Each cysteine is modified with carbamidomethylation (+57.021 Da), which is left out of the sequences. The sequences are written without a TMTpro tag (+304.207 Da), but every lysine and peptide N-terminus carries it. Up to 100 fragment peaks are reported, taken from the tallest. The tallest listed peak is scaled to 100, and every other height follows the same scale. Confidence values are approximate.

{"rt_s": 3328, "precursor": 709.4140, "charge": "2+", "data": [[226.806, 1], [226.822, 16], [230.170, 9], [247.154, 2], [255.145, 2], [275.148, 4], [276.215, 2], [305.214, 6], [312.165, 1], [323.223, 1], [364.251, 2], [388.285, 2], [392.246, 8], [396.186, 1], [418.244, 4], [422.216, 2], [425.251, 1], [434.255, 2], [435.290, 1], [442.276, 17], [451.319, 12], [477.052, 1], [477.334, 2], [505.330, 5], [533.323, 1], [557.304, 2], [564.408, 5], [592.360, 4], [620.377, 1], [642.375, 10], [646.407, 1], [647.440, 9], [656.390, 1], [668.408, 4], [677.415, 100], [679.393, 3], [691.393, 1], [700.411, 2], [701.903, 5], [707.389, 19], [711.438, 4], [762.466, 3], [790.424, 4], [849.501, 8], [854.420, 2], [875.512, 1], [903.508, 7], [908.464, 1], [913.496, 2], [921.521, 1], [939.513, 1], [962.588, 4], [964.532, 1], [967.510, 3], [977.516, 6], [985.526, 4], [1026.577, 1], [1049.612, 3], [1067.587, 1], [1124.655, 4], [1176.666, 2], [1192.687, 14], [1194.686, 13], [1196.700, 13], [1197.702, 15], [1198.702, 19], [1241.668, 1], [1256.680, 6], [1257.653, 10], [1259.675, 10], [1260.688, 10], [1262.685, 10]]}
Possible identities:
* SLSDM(ox)LK (99%)
Chemical formula: C49[13C]14H110N10[15N]4O19S; Mass error: -0.6 ppm; Explained intensity: 47%; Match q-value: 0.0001
Peak identities: 305.214 cleaved tag | 364.251 a1 | 392.246 b1 | 451.319 y1 | 477.334 a2 | 505.330 b2 | 564.408 y2 | 592.360 b3 | 647.440 y3-CH4SO | 677.415 p-CH4SO(2+) | 679.393 a4 | 700.411 p-H2O(2+) | 707.389 b4 | 711.438 y3 | 762.466 y4-CH4SO | 790.424 b5-CH4SO | 849.501 y5-CH4SO | 854.420 b5 | 903.508 b6-CH4SO | 913.496 y5 | 939.513 a6 | 962.588 y6-CH4SO | 967.510 b6 | 1026.577 y6
Likely also present: EVISEDIGPR [z=2] - 442.276 y4 | 533.323 b2 | 557.304 y5 | 646.407 b3 | 977.516 b6 | 985.526 y9

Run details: The material is from Bdellovibrio bacteriovorus HD100. Sample details: strain: HD100 and K-12 MG1655; material: cell pellet; genotype: wild type; medium: Ca/HEPES buffer. For digestion, trypsin was used. Spectra from Orbitrap Fusion Lumos.